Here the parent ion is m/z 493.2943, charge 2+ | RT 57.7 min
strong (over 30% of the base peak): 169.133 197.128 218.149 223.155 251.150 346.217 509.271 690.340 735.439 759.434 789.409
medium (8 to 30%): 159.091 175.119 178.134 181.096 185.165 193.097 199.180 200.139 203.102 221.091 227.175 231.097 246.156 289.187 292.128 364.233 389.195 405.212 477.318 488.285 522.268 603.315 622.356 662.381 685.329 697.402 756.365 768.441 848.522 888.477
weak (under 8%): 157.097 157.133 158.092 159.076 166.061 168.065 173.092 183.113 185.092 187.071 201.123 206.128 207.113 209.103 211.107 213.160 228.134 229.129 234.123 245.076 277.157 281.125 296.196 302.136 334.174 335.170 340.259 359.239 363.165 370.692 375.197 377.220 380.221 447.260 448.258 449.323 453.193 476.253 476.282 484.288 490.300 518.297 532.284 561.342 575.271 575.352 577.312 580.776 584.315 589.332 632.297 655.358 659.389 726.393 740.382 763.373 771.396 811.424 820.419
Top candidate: HLIIYGAAK
Estimated confidence: 99%
Other candidates: n/a
PTMs: none; Chemical formula: C47H76N12O11; Calculated monoisotopic mass: 984.5757 Da; Error: -1.6 ppm; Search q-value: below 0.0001; Source protein: 6-phosphogluconolactonase (pgl, Q5LRS8); Residues: 185-193; Organism: Ruegeria pomeroyi; Residues the ladder does not order: Y5-G6, A8-K9
Annotation: 200.139: y2-H2O; 201.123: y2-NH3; 218.149: y2; 223.155: a2; 251.150: b2; 289.187: y3; 292.128: internal-YGA; 334.174: internal-IYG; 340.259: internal-LII; 363.165: internal-YGAA; 364.233: b3; 405.212: internal-IYGA; 447.260: internal-IIYG; 449.323: a4; 477.318: b4; 484.288: parent-H2O^2+; 509.271: y5; 622.356: y6; 697.402: b6; 735.439: y7; 768.441: b7; 848.522: y8

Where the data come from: The study's record names Alteromonas macleodii and Ruegeria pomeroyi DSS-3. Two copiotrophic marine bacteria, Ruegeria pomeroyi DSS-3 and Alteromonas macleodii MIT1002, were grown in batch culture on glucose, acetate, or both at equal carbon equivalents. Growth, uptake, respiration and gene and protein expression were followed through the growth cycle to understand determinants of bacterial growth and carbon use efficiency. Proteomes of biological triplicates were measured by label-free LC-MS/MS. Proteins were subjected to digestion with trypsin. The data come from Orbitrap Fusion.